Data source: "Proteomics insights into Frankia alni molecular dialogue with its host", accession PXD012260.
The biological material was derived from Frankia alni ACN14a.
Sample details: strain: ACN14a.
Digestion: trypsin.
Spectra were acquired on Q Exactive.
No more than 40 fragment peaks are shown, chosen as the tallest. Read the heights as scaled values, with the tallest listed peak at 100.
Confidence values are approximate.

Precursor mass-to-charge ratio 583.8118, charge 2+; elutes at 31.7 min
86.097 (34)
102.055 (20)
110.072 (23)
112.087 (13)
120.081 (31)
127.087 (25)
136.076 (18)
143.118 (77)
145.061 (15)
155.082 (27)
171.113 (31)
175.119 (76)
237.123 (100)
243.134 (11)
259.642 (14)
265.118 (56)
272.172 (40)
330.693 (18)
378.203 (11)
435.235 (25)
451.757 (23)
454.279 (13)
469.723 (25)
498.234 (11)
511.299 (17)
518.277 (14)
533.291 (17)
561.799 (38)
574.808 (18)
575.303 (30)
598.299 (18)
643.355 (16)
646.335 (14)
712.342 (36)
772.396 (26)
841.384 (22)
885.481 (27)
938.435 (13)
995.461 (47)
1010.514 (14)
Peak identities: a2 = 237.123, y1 = 175.119, b2 = 265.118, imm L/I = 86.097, p-NH3++ = 575.303, y7-NH3 = 885.481, y6-NH3 = 772.396, y7++ = 451.757, imm E = 102.055, p-H2O++ = 574.808, y5++ = 330.693, imm Y = 136.076, y8++ = 533.291, y5-NH3 = 643.355, imm R-NH3 = 112.087, b3 = 378.203, LE internal = 243.134
Proposed peptide: TYLEELSRR (0.99)
Formula: C50H83N15O17; Theoretical neutral mass: 1165.6091 Da; Precursor error: -0.1 ppm; Intensity explained: 46%; Backbone bonds with an ion: 5 of 8; Taxon: Frankia alni